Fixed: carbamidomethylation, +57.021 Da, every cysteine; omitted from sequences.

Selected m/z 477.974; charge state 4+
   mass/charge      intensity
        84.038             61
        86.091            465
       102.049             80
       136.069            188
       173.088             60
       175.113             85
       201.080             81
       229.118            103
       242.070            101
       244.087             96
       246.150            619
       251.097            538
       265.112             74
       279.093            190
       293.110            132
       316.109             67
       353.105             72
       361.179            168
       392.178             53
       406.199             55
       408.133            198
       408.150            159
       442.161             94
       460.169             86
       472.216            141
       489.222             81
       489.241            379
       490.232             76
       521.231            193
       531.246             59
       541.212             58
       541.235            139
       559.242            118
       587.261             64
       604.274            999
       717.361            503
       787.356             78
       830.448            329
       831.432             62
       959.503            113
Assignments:
y3 361.18
y4 489.24
y5 604.27
y6 717.36
y7 830.45
y8 959.50
b3 316.11
b5 460.17
b6 559.24
b8 787.36
y4-NH3 472.22
b5-H2O 442.16
b6-H2O 541.24
a6 531.25
internal-ID 229.12
internal-YEL 406.20
internal-IDYE 521.23
Ranked matches: {"AEDGSVIDYELIDQDAR": "high, 99%"}
Chemical formula: C80H125N21O33
Calculated mass: 1907.8749 Da
Intensity explained: 50%
Bonds covered: 10 of 16
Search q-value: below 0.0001
Protein match: Annexin A2 (ANXA2, P07355)
Position in protein: 180-196
Order taken from the database: A1-D3, G4-S5, I7-D8, D15-R17

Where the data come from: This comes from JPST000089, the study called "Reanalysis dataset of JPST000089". Taxonomy: Homo sapiens. Sample details: strain: TIG-120; material: dermal fibroblast cells. Digestion: trypsin. What were the spectra measured on? TripleTOF 5600.